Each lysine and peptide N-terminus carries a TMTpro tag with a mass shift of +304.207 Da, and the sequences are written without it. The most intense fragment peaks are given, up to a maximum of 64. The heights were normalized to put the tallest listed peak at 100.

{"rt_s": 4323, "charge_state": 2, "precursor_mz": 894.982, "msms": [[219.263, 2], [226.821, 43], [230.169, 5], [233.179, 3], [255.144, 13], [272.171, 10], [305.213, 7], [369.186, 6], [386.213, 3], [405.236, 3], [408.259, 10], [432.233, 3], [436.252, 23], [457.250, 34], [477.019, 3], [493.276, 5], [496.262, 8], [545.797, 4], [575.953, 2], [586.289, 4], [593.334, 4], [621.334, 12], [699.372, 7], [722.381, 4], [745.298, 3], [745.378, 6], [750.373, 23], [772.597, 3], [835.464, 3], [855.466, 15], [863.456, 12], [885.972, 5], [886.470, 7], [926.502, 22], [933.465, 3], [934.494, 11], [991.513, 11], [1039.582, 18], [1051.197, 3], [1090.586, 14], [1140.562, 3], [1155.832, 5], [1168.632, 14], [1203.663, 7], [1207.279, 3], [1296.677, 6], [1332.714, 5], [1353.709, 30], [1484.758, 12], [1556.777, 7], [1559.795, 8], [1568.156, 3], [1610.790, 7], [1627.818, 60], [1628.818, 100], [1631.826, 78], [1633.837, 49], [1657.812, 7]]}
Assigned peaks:
ion	m/z
y4	457.250
y13	1353.709
b1	436.252
b4	750.373
y9	926.502
y10	1039.582
y8	855.466
y11	1168.632
b8	1090.586
y2-NH3	255.144
b3	621.334
b5	863.456
b6	934.494
b7	991.513
a1	408.259
y2	272.171
p-NH3²⁺	886.470
whole tag	305.213
y6	699.372
b9	1203.663
y12	1296.677
y3-NH3	369.186
p-H2O²⁺	885.972
b2	493.276
b10	1332.714
a4	722.381
y5	586.289
a3	593.334
y3	386.213
a5	835.464
Proposed sequence: MGQEIAGVIEANPR (very high, 99%)
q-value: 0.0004; Species: Bdellovibrio bacteriovorus; Measured neutral mass: 1787.949 Da

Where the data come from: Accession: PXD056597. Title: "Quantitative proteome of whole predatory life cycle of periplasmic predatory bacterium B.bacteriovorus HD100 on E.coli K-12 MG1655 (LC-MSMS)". Species of origin: Bdellovibrio bacteriovorus HD100. Sample conditions: strain: HD100 and K-12 MG1655; material: cell pellet; genotype: wild type; medium: Ca/HEPES buffer. The protein sample was treated with trypsin for digestion. Acquisition instrument: Orbitrap Fusion Lumos.